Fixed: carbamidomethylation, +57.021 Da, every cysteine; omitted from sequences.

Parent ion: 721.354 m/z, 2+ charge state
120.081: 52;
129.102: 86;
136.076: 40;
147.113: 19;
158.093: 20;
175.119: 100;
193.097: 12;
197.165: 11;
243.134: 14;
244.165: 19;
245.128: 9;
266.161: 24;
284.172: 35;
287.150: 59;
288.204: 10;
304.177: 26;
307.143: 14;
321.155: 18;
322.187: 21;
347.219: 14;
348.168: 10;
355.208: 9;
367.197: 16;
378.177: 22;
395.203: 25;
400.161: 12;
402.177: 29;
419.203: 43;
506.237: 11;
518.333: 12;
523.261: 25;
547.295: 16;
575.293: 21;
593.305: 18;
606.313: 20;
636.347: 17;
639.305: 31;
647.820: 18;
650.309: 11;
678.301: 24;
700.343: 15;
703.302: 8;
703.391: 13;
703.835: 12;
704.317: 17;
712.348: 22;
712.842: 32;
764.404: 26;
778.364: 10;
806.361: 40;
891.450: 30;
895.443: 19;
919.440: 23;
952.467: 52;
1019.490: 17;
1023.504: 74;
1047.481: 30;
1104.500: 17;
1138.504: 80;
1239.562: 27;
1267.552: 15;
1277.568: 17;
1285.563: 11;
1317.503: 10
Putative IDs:
  FRDAGMQLQGYR (almost certain)
PTMs: none; Elemental formula: C62H96N20O18S; Intensity explained: 56%; Protein: Aspartate aminotransferase, mitochondrial (GOT2, P00505); Position in protein: 169-180; Species: Homo sapiens; Precursor neutral mass: 1440.693 Da
Peak identities: 120.081: immonium F, 136.076: immonium Y, 158.093: y1-17, 175.119: y1, 287.150: b2-17, 304.177: b2, 321.155: y2-17, 378.177: y3-17, 395.203: y3, 402.177: b3-17, 419.203: b3, 506.237: y4-17, 523.261: y4, 636.347: y5, 639.305: y11-17^2+, 647.820: y11^2+, 650.309: a6, 678.301: b6, 712.348: precursor-18^2+, 712.842: precursor-17^2+, 764.404: y6, 778.364: a7, 806.361: b7, 891.450: a8, 895.443: y7, 919.440: b8, 952.467: y8, 1023.504: y9

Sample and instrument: The sample was prepared from Homo sapiens. Conditions of this sample: clinical group: histologically normal; time: fetal; material: liver; extract: basic reversed-phase peptide fractionation; method: basic reversed-phase fractionation, LTQ Orbitrap Elite; fraction: 05. MS2 fragmentation method: HCD.